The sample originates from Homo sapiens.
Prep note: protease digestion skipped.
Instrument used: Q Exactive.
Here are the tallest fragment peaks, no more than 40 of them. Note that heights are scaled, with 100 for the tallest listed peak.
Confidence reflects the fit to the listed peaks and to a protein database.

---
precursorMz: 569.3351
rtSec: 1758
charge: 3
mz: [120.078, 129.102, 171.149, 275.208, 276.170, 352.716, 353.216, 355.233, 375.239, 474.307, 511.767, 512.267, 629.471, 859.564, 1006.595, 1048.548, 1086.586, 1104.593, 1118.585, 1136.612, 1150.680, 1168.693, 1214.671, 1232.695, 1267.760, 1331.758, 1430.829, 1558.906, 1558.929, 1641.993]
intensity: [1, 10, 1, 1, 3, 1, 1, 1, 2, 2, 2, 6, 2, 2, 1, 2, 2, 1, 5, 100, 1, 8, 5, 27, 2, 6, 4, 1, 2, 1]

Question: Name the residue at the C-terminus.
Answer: Lysine [K].

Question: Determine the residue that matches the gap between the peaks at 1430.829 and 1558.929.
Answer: Observed difference: 128.100. Matching residue: lysine (K). Residue mass: 128.095.

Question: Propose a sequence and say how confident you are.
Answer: FKVVPEM[+15.9949]TEILKKK
Assignment confidence: 0.99
Alternatives: -

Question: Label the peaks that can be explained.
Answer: 1232.695 is y10 | 129.102 is y1-H2O | 1168.693 is y10-CH4SO | 1331.758 is y11 | 1214.671 is y10-H2O | 1430.829 is y12 | 276.170 is b2 | 1267.760 is y11-CH4SO | 375.239 is b3 | 474.307 is b4 | 859.564 is y7 | 629.471 is y5 | 1558.929 is y13 | 1006.595 is y8 | 275.208 is y2

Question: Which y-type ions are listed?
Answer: y2, y5, y7, y8, y10, y11, y12 and y13.

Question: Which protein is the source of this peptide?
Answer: Electron transfer flavoprotein subunit alpha, mitochondrial (ETFA, P13804), residues 320 to 333.

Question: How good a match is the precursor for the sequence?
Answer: Since the calculated m/z is 569.3355, the error works out to -0.8 ppm.